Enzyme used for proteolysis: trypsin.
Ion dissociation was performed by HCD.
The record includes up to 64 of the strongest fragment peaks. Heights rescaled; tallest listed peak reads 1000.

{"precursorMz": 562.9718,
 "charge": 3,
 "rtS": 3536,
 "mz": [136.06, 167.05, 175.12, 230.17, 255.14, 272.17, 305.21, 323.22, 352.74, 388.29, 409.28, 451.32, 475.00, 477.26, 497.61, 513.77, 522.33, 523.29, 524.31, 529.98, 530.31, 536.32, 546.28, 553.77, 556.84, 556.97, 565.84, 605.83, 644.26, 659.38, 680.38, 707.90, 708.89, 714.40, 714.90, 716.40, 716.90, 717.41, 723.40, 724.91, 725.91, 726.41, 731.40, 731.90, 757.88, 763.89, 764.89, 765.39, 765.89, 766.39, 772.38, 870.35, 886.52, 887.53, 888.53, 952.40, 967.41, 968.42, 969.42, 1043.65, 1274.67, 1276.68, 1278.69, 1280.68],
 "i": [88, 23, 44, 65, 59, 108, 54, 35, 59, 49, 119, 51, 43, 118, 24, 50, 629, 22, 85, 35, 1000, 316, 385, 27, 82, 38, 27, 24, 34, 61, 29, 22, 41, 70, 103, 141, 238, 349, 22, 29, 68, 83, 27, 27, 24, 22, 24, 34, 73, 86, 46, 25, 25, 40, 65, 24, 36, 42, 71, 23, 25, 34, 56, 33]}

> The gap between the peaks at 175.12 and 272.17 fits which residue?
Subtraction gives 97.05, which matches the residue mass of proline (P) (97.05).

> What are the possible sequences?
(+304.21)-GDS(+79.97)PELK(+304.21)PR (high)

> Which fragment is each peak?
y1 175.12; y2-NH3 255.14; y2 272.17; intact tag 305.21; y3++ 352.74; y4++ 409.28; b2 477.26; y6++ 522.33; parent-H3PO4+++ 530.31; b3-H3PO4 546.28; y7-H3PO4++ 556.84; parent-H2O+++ 556.97; y7++ 605.83; b3 644.26; b7-H3PO4++ 659.38; b5-H3PO4 772.38; b5 870.35; y6 1043.65

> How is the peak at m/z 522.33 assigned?
The peak at m/z 522.33 is the ion y6++, which here means the last 6 residues (PELKPR), charge 2+.

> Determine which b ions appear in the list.
b2, b3 and b5.

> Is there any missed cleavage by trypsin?
No site was missed.

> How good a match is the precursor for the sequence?
Referenced to the computed m/z of 562.9739, the error is -3.7 ppm.